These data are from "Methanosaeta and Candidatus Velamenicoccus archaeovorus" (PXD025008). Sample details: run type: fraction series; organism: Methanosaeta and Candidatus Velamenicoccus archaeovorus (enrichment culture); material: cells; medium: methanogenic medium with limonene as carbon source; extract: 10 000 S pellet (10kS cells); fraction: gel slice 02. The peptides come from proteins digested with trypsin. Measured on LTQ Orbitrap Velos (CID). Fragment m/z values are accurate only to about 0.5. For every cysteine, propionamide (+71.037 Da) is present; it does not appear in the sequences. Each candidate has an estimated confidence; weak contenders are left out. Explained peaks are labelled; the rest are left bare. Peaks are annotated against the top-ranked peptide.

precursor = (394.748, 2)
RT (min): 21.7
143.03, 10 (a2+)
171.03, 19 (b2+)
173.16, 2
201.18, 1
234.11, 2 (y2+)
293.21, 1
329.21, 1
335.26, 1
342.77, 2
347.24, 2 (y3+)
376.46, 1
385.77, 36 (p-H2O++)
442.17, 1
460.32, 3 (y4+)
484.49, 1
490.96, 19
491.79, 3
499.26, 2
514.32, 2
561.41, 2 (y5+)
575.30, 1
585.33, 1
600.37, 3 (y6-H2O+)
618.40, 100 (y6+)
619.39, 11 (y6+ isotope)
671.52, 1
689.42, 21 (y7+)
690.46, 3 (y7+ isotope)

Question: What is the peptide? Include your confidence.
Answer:
  VAGTLLSK (near certain, 99%)

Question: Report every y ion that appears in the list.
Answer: y2, y3, y4, y5, y6 and y7.

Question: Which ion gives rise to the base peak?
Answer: The identity of the m/z 618.40 peak is y6+: the last 6 residues (GTLLSK), charge 1+.

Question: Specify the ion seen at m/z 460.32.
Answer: The signal at m/z 460.32 is annotated y4+: the last 4 residues (LLSK), charge 1+.

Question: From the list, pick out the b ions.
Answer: b2.